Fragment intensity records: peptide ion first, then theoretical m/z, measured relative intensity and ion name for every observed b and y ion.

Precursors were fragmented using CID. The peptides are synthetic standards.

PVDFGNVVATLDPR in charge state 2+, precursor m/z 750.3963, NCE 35
272.172 [69] y(2)
312.155 [6] b(3)
387.199 [4] y(3)
459.224 [4] b(4)
500.283 [4] y(4)
516.245 [3] b(5)
601.330 [13] y(5)
630.288 [5] b(6)
652.336 [2] y(12)++
672.367 [25] y(6)
729.357 [17] b(7)
771.436 [34] y(7)
828.425 [11] b(8)
870.504 [8] y(8)
899.462 [10] b(9)
984.547 [7] y(9)
1000.510 [4] b(10)
1041.569 [14] y(10)
1113.594 [7] b(11)
1188.637 [7] y(11)
1228.621 [100] b(12)
1303.664 [12] y(12)

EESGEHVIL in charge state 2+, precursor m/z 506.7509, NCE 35
241.160 [16] y(4)++
245.186 [29] y(2)
259.092 [13] b(2)
344.254 [3] y(3)
346.124 [3] b(3)
377.708 [18] y(7)++
384.662 [13] b(7)++
441.204 [100] b(8)++
481.313 [11] y(4)
610.356 [3] y(5)
667.377 [11] y(6)
669.247 [3] b(6)
754.409 [42] y(7)
768.316 [24] b(7)
881.400 [37] b(8)

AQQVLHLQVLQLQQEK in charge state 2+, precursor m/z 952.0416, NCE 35
276.155 [2] y(2)
328.162 [11] b(3)
404.214 [9] y(3)
427.230 [12] b(4)
509.296 [2] b(9)++
532.273 [16] y(4)
540.314 [10] b(5)
565.838 [3] b(10)++
629.867 [9] b(11)++
645.357 [36] y(5)
677.373 [40] b(6)
682.388 [8] y(11)++
686.409 [2] b(12)++
738.930 [9] y(12)++
750.438 [2] b(13)++
773.415 [42] y(6)
788.464 [13] y(13)++
790.457 [62] b(7)
814.468 [8] b(14)++
852.494 [20] y(14)++
878.989 [16] b(15)++
886.499 [63] y(7)
916.523 [5] y(15)++
918.516 [42] b(8)
985.568 [38] y(8)
1017.584 [62] b(9)
1113.626 [70] y(9)
1130.668 [58] b(10)
1226.710 [78] y(10)
1258.727 [43] b(11)
1363.769 [100] y(11)
1371.811 [35] b(12)
1476.853 [40] y(12)
1499.869 [26] b(13)
1575.922 [8] y(13)
1627.928 [8] b(14)
1703.980 [2] y(14)
1756.970 [3] b(15)

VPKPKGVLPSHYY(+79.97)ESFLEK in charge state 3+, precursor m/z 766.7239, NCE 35
276.155 [5] y(2)
304.200 [1] b(6)++
325.223 [14] b(3)
389.239 [5] y(3)
422.276 [3] b(4)
458.803 [3] b(9)++
536.308 [4] y(4)
550.371 [4] b(5)
570.848 [15] b(11)++
579.741 [12] y(8)++
607.393 [5] b(6)
623.340 [19] y(5)
648.271 [22] y(9)++
652.380 [11] b(12)++
691.787 [5] y(10)++
706.461 [11] b(7)
740.313 [100] y(11)++
752.383 [10] y(6)
796.855 [14] y(12)++
819.545 [30] b(8)
838.416 [8] b(14)++
846.389 [3] y(13)++
874.900 [27] y(14)++
881.932 [8] b(15)++
916.598 [3] b(9)
938.948 [32] y(15)++
955.466 [16] b(16)++
987.474 [78] y(16)++
995.412 [21] y(7)
1003.630 [11] b(10)
1012.008 [15] b(17)++
1051.522 [16] y(17)++
1076.529 [21] b(18)++
1100.048 [5] y(18)++
1140.689 [5] b(11)
1158.475 [27] y(8)
1295.534 [1] y(9)
1382.566 [3] y(10)
1479.619 [8] y(11)
1592.703 [3] y(12)
1748.793 [1] y(14)

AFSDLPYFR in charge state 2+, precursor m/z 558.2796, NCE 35
175.119 [2] y(1)
219.113 [18] b(2)
306.145 [6] b(3)
322.187 [3] y(2)
348.197 [2] y(5)++
405.711 [8] y(6)++
421.172 [12] b(4)
449.227 [5] y(7)++
485.251 [3] y(3)
522.761 [7] y(8)++
534.256 [65] b(5)
582.303 [100] y(4)
631.309 [1] b(6)
695.388 [22] y(5)
794.372 [1] b(7)
810.414 [13] y(6)
897.446 [78] y(7)
941.440 [4] b(8)

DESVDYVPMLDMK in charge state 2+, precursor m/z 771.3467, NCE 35
245.077 [2] b(2)
278.153 [4] y(2)
332.109 [4] b(3)
393.180 [4] y(3)
431.177 [4] b(4)
506.264 [2] y(4)
546.204 [12] b(5)
637.305 [4] y(5)
649.312 [6] y(11)++
709.268 [14] b(6)
713.833 [4] y(12)++
734.358 [100] y(6)
808.336 [30] b(7)
833.426 [26] y(7)
996.489 [14] y(8)
1111.516 [54] y(9)
1149.513 [6] b(10)
1210.585 [6] y(10)
1264.540 [2] b(11)
1297.617 [6] y(11)
1395.581 [2] b(12)

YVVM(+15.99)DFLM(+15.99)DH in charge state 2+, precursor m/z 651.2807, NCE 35
263.139 [21] b(2)
271.104 [3] y(2)
362.207 [10] b(3)
418.139 [10] y(3)
470.681 [4] y(7)++
509.243 [10] b(4)
520.215 [100] y(8)++
531.223 [14] y(4)
569.749 [4] y(9)++
624.270 [9] b(5)
678.292 [13] y(5)
771.338 [6] b(6)
793.319 [33] y(6)
884.422 [8] b(7)
940.354 [45] y(7)
1031.458 [4] b(8)
1039.422 [69] y(8)
1138.491 [2] y(9)
1146.485 [3] b(9)

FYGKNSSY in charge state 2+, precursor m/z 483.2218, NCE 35
182.081 [7] y(1)
248.631 [1] b(4)++
269.113 [2] y(2)
311.139 [22] b(2)
368.160 [2] b(3)
392.685 [5] b(7)++
409.688 [4] y(7)++
470.188 [2] y(4)
598.283 [2] y(5)
655.305 [100] y(6)
697.330 [2] b(6)
784.362 [14] b(7)
818.368 [6] y(7)

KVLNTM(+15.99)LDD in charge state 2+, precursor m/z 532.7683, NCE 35
228.171 [7] b(2)
249.072 [32] y(2)
341.255 [45] b(3)
352.194 [3] b(6)++
362.156 [17] y(3)
408.736 [5] b(7)++
455.298 [19] b(4)
466.250 [100] b(8)++
509.191 [13] y(4)
556.345 [13] b(5)
610.239 [30] y(5)
703.381 [51] b(6)
724.282 [44] y(6)
816.465 [75] b(7)
837.366 [17] y(7)
931.492 [37] b(8)

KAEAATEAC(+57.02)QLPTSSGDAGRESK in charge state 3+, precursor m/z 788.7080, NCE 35
234.145 [1] y(2)
260.148 [1] y(4)++
324.177 [15] y(6)++
329.182 [6] b(3)
351.177 [1] b(7)++
363.187 [3] y(3)
386.695 [3] b(8)++
400.219 [6] b(4)
410.201 [1] y(8)++
453.717 [9] y(9)++
466.711 [3] b(9)++
471.256 [15] b(5)
497.233 [6] y(10)++
519.289 [6] y(4)
530.740 [6] b(10)++
547.757 [6] y(11)++
572.304 [7] b(6)
576.310 [7] y(5)
587.282 [13] b(11)++
596.284 [72] y(12)++
647.347 [43] y(6)
652.826 [12] y(13)++
686.332 [3] b(13)++
701.346 [18] b(7)
762.374 [6] y(7)
772.384 [28] b(8)
773.364 [7] b(15)++
796.870 [3] y(15)++
801.875 [1] b(16)++
819.396 [12] y(8)
832.389 [32] y(16)++
859.388 [7] b(17)++
896.910 [10] y(17)++
906.428 [21] y(9)
923.418 [1] b(19)++
932.414 [10] b(9)
947.434 [19] y(18)++
982.953 [34] y(19)++
993.460 [15] y(10)
1001.468 [4] b(20)++
1018.471 [49] y(20)++
1060.473 [31] b(10)
1065.990 [28] b(21)++
1082.992 [59] y(21)++
1094.507 [7] y(11)
1109.506 [15] b(22)++
1118.511 [100] y(22)++
1173.557 [57] b(11)
1191.560 [100] y(12)
1304.644 [6] y(13)
1717.770 [3] b(17)

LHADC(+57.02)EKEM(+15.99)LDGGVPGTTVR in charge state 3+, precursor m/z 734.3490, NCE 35
251.150 [10] b(2)
315.682 [3] y(6)++
322.187 [4] b(3)
365.216 [1] y(7)++
393.727 [6] y(8)++
437.214 [5] b(4)
476.283 [2] y(4)
492.216 [2] b(8)++
533.304 [5] y(5)
565.734 [3] b(9)++
597.245 [3] b(5)
609.811 [2] y(12)++
622.276 [12] b(10)++
630.357 [100] y(6)
674.332 [2] y(13)++
679.789 [24] b(11)++
708.300 [6] b(12)++
726.288 [25] b(6)
729.425 [2] y(7)
786.447 [92] y(8)
834.871 [1] b(15)++
843.468 [19] y(9)
854.383 [3] b(7)
882.916 [21] y(16)++
940.430 [13] y(17)++
958.495 [12] y(10)
964.430 [34] b(18)++
975.948 [64] y(18)++
983.425 [1] b(8)
1044.478 [1] y(19)++
1071.579 [4] y(11)
1571.683 [1] b(14)

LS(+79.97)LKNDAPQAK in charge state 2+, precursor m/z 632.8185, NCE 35
218.150 [5] y(2)
281.090 [2] b(2)
372.188 [2] y(7)++
394.174 [2] b(3)
436.235 [5] y(8)++
443.261 [45] y(4)
460.218 [1] b(8)++
492.777 [55] y(9)++
514.298 [100] y(5)
522.269 [4] b(4)
524.247 [2] b(9)++
559.766 [3] b(10)++
576.276 [51] y(10)++
636.312 [2] b(5)
743.368 [30] y(7)
751.339 [27] b(6)
822.376 [19] b(7)
871.463 [7] y(8)
984.547 [5] y(9)
1118.524 [6] b(10)

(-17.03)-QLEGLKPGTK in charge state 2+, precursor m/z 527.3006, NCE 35
225.123 [18] b(2)
248.160 [6] y(2)
265.668 [5] y(5)++
305.182 [5] y(3)
322.211 [1] y(6)++
326.687 [3] b(6)++
350.721 [42] y(7)++
354.166 [7] b(3)
402.235 [100] y(4)
403.724 [14] b(8)++
411.187 [75] b(4)
415.243 [19] y(8)++
454.248 [1] b(9)++
471.785 [2] y(9)++
530.330 [2] y(5)
643.414 [9] y(6)
652.366 [1] b(6)
700.435 [30] y(7)
749.419 [2] b(7)
806.441 [3] b(8)
829.478 [4] y(8)
907.488 [5] b(9)

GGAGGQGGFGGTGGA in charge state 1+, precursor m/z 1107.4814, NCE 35
419.188 [4] y(6)
485.210 [4] b(7)
542.232 [7] b(8)
566.257 [18] y(7)
623.278 [32] y(8)
680.300 [100] y(9)
689.300 [20] b(9)
746.322 [20] b(10)
803.343 [12] b(11)
808.358 [18] y(10)
865.380 [30] y(11)
904.391 [59] b(12)
922.401 [79] y(12)
961.412 [16] b(13)
993.438 [52] y(13)
1018.434 [45] b(14)
1050.460 [4] y(14)